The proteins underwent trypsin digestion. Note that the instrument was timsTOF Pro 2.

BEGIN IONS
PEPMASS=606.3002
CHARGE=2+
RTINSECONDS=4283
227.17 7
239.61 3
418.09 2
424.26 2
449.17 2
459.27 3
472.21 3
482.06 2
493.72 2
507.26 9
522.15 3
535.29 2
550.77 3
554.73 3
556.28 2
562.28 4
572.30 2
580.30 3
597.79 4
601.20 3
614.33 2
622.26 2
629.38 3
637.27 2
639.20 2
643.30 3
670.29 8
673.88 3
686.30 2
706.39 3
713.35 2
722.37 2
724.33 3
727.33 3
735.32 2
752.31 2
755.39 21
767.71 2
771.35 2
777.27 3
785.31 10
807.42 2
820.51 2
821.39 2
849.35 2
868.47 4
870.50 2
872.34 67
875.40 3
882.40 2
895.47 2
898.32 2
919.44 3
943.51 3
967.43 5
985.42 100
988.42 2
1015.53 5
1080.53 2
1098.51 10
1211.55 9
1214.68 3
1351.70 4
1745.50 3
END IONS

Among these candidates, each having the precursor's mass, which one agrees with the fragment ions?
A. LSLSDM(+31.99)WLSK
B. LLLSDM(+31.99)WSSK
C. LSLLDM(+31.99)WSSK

B: LLLSDM(+31.99)WSSK. b and y ions matched: 1 for A, 7 for B and 4 for C.

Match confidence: good
Interpreted peaks: {"b2": 227.17, "y4": 507.26, "p-NH3^2": 597.79, "y5": 670.29, "y6": 785.31, "y7": 872.34, "y8-H2O": 967.43, "y8": 985.42, "y9": 1098.51}